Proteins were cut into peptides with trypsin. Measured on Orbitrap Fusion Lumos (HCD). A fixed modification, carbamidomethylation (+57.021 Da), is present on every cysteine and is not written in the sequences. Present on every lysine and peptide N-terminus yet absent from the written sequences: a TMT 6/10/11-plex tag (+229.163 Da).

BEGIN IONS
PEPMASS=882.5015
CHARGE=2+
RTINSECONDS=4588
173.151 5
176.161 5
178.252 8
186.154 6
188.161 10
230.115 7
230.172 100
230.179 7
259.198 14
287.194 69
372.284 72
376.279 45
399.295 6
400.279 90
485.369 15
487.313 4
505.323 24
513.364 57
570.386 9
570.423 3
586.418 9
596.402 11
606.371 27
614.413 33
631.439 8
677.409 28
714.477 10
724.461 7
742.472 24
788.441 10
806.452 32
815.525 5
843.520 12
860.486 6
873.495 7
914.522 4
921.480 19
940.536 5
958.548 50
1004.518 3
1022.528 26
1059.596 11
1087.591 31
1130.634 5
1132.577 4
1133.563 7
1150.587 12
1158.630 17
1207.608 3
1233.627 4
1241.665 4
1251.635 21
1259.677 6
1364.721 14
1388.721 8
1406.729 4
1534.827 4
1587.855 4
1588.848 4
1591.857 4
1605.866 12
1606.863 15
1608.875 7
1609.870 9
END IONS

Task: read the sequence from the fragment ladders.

The precursor is at m/z 882.5015, its charge is 2+, and its neutral mass is 1762.988 Da.

y ladder, starting at 19.018 for water plus a proton, read from the C-terminus:
y1 376.279: +357.261 = K(+229.16)
y2 505.323: +129.044 = E
y3 606.371: +101.048 = T
y4 677.409: +71.038 = A
y5 806.452: +129.043 = E
y6 921.480: +115.028 = D
y7 1022.528: +101.048 = T
y8 1150.587: +128.059 = Q
y9 1251.635: +101.048 = T
y10 1364.721: +113.086 = L/I
End of the y ladder to MH+: 399.27 = a gap that may be A + V, or G + L/I, after taking off the terminal +229.16 (this step gives no order)

Here is the b series, read from the N-terminus and starting from a proton (1.007):
b1 287.194: +286.187 = G with the terminal +229.16
b2 400.279: +113.085 = L/I
b3 513.364: +113.085 = L/I
b4 614.413: +101.049 = T
b5 742.472: +128.059 = Q
b6 843.520: +101.048 = T
b7 958.548: +115.028 = D
b8 1087.591: +129.043 = E
b9 1158.630: +71.039 = A
b10 1259.677: +101.047 = T
b11 1388.721: +129.044 = E
Subtracting water and the last b ion from MH+: 357.26 = K(+229.16)

The match is GILTQTDEATEK (calculated mass 1762.972 Da). The masses do not tell L from I, so that choice is not read from the ladders.

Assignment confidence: secure
Peak annotations: 230.115 = int TQ, 230.172 = cleaved tag, 259.198 = a1, 287.194 = b1, 372.284 = a2, 376.279 = y1, 400.279 = b2, 485.369 = a3, 487.313 = y2-H2O, 505.323 = y2, 513.364 = b3, 586.418 = a4, 596.402 = b4-H2O, 606.371 = y3, 614.413 = b4, 677.409 = y4, 714.477 = a5, 724.461 = b5-H2O, 742.472 = b5, 788.441 = y5-H2O, 806.452 = y5, 815.525 = a6, 843.520 = b6, 873.495 = parent-H2O++, 921.480 = y6, 940.536 = b7-H2O, 958.548 = b7, 1004.518 = y7-H2O, 1022.528 = y7, 1059.596 = a8, 1087.591 = b8, 1130.634 = a9, 1132.577 = y8-H2O, 1133.563 = y8-NH3, 1150.587 = y8, 1158.630 = b9, 1233.627 = y9-H2O, 1241.665 = b10-H2O, 1251.635 = y9, 1259.677 = b10, 1364.721 = y10, 1388.721 = b11